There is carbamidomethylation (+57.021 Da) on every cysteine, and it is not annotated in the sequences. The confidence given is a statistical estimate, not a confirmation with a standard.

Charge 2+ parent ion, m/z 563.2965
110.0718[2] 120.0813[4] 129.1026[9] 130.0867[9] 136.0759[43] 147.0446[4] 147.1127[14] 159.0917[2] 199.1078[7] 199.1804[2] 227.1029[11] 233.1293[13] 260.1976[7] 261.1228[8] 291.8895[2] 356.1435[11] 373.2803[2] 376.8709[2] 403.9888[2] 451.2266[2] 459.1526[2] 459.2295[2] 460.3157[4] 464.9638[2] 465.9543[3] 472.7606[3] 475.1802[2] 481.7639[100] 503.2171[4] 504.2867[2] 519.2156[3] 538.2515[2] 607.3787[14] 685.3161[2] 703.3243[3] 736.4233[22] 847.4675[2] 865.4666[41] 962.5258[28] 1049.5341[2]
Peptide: YPEEFSLLK
Conf.: high
PTMs: none; Error: +2.7 ppm; Bond coverage: 8 of 8; Protein match: Spermatogenesis-associated serine-rich protein 1 (SPATS1, Q496A3); Protein positions: 126-134; Neutral mass: 1124.578 Da; Residues whose order the peaks leave open: none
Interpreted peaks: 147.1127 [y1], 260.1976 [y2], 373.2803 [y3], 460.3157 [y4], 607.3787 [y5], 736.4233 [y6], 865.4666 [y7], 962.5258 [y8], 481.7639 [y8(2+)], 261.1228 [b2], 519.2156 [b4], 129.1026 [y1-18], 130.0867 [y1-17], 847.4675 [y7-18], 472.7606 [y8-18(2+)], 233.1293 [a2], 199.1078 [PE-28 internal], 227.1029 [PE internal], 356.1435 [PEE internal], 503.2171 [PEEF internal], 120.0813 [imm. F], 136.0759 [imm. Y]

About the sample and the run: Biological source: Homo sapiens. Proteins were cut into peptides with trypsin. These are HCD spectra.